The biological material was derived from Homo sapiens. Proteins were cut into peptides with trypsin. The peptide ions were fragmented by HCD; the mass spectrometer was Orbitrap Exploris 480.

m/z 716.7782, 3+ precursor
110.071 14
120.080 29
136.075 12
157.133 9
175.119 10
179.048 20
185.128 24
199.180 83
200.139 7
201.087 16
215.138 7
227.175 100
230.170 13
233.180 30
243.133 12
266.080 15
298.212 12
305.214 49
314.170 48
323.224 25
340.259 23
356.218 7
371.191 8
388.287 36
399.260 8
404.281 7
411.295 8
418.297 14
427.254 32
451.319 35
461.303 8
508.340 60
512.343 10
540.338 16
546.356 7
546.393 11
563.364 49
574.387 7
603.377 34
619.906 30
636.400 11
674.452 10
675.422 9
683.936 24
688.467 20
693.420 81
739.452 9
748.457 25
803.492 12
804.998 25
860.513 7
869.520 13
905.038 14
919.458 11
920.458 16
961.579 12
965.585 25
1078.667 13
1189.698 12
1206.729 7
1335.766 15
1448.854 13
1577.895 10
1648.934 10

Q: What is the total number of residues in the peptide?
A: A total of 14 residues.

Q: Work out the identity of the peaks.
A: 157.133 (LA-CO internal), 185.128 (LA internal), 199.180 (a(2)), 201.087 (AE internal), 215.138 (EL-CO internal), 227.175 (b(2)), 243.133 (EL internal), 298.212 (LLA internal), 305.214 (intact tag), 314.170 (LAE internal), 340.259 (b(3)), 371.191 (LEQ internal), 411.295 (b(4)), 427.254 (LLAE internal), 451.319 (y(1)), 508.340 (y(2)), 512.343 (a(5)), 540.338 (b(5)), 546.393 (LK[+304.2071] internal), 563.364 (y(5)^2+), 619.906 (y(6)^2+), 636.400 (y(3)), 674.452 (QLK[+304.2071] internal), 675.422 (y(7)-NH3^2+), 683.936 (y(7)^2+), 693.420 (y(4)), 739.452 (y(8)-H2O^2+), 748.457 (y(8)^2+), 803.492 (EQLK[+304.2071] internal), 804.998 (y(9)^2+), 860.513 (y(10)-H2O^2+), 869.520 (y(10)^2+), 905.038 (y(11)^2+), 961.579 (y(12)^2+)

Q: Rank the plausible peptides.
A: ILLAELEQLK[+304.2071]GQGK[+304.2071], 0.99

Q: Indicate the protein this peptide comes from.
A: Vimentin (VIM, P08670), residues 130 to 143.

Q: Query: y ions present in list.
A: y1, y2, y3, y4, y5, y6, y7, y8, y9, y10, y11 and y12.

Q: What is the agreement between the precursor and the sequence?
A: The theoretical value, m/z 716.7798, yields a relative error of -2.2 ppm.

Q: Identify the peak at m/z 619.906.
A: m/z 619.906 = y(6)^2+; the last 6 residues (LKGQGK), charge 2+.